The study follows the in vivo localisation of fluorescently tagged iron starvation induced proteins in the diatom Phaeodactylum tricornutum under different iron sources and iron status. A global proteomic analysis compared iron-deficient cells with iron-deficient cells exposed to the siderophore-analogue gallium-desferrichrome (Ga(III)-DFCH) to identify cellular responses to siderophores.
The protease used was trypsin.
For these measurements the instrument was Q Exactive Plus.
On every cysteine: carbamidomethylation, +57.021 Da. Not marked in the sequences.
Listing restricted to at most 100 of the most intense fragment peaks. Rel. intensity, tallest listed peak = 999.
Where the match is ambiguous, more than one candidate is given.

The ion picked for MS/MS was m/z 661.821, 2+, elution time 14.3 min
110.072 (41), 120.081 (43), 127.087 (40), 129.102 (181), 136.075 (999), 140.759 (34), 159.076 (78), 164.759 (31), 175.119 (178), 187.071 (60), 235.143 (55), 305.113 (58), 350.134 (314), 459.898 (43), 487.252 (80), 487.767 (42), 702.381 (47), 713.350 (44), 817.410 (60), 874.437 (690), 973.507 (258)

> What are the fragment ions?
Imm-Y 136.075; y8 874.437; b3 350.134; y9 973.507; y1 175.119; y9(2+) 487.252; a2 159.076; b2 187.071; y7 817.410; y6 702.381

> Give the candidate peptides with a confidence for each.
DAYVGDEAQAKR
Certainty: confident
Alternative assignments: -

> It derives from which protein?
Actin (PTTT1_LOCUS22685, A0A8J9X3W5), residues 53 to 64 (not unique: other genes encoding it, 2).

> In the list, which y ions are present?
y1, y6, y7, y8 and y9.

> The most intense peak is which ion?
That peak, m/z 136.075, is Imm-Y: the immonium ion of tyrosine.

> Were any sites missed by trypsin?
The number of missed sites is 1: after K11.